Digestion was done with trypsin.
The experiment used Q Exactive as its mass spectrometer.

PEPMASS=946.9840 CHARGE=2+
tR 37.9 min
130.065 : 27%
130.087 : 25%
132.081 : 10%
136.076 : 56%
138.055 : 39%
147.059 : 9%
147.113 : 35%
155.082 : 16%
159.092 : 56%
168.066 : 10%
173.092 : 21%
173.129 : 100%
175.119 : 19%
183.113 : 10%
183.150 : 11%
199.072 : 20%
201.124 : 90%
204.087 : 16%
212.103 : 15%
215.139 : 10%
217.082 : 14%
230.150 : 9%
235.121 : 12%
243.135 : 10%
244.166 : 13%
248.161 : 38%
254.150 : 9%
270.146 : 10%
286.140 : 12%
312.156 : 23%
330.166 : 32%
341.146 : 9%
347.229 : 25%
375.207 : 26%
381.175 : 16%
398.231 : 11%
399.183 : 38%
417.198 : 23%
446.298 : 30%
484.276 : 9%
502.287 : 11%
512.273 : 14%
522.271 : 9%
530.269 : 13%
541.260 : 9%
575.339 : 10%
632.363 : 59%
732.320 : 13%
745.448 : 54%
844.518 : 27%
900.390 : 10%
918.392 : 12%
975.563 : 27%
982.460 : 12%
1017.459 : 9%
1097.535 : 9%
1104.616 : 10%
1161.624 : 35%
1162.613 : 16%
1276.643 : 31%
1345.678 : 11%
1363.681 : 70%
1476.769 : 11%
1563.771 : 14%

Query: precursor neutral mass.
The m/z less the proton mass (1.00728), all multiplied by 2, is 1891.953 Da.

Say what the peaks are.
147.113: y1; 248.161: y2; 347.229: y3; 446.298: y4; 575.339: y5; 632.363: y6; 745.448: y7; 844.518: y8; 975.563: y9; 1161.624: y11; 1276.643: y12; 1363.681: y13; 1476.769: y14; 201.124: b2; 330.166: b3; 417.198: b4; 130.087: y1-NH3; 230.150: y2-H2O; 1345.678: y13-H2O; 183.113: b2-H2O; 312.156: b3-H2O; 399.183: b4-H2O; 512.273: b5-H2O; 900.390: b9-H2O; 173.129: a2; 199.072: int(ES-H2O); 215.139: int(LE-CO); 217.082: int(ES); 243.135: int(LE); 286.140: int(GEV)

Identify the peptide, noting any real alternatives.
SLESLSDGQ[Deamidated]MVLGEVVTK
Confidence: 0.99

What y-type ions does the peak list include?
y1, y2, y3, y4, y5, y6, y7, y8, y9, y11, y12, y13 and y14.

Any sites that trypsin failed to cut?
No missed sites.